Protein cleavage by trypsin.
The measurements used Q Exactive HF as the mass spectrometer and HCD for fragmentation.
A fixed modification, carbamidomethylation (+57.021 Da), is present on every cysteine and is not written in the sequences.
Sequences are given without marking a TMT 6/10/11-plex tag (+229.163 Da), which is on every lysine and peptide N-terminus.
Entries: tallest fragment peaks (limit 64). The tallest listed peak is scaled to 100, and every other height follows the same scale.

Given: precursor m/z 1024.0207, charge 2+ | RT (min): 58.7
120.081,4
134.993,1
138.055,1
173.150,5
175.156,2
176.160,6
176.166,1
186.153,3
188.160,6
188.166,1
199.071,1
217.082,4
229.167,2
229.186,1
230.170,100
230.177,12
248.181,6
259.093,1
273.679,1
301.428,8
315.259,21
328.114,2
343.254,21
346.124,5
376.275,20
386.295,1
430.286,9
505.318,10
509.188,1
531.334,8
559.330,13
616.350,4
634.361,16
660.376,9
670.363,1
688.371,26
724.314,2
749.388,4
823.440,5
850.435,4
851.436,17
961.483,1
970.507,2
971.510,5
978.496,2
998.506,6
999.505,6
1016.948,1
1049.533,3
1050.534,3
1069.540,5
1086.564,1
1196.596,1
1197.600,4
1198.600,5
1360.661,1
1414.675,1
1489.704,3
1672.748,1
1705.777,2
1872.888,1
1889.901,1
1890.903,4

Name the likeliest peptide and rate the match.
{"ISEEYFAQTDEEK": 0.99}

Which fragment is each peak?
120.081 is imm. F | 199.071 is internal SE-H2O | 217.082 is internal SE | 230.170 is intact tag | 259.093 is internal EE | 315.259 is a1 | 328.114 is internal SEE-H2O | 343.254 is b1 | 346.124 is internal SEE | 376.275 is y1 | 430.286 is b2 | 505.318 is y2 | 509.188 is internal SEEY | 531.334 is a3 | 559.330 is b3 | 616.350 is y3-H2O | 634.361 is y3 | 660.376 is a4 | 670.363 is b4-H2O | 688.371 is b4 | 749.388 is y4 | 823.440 is a5 | 850.435 is y5 | 851.436 is b5 | 970.507 is a6 | 978.496 is y6 | 998.506 is b6 | 999.505 is b6 13C | 1049.533 is y7 | 1050.534 is y7 13C | 1069.540 is b7 | 1196.596 is y8 | 1197.600 is b8 | 1198.600 is b8 13C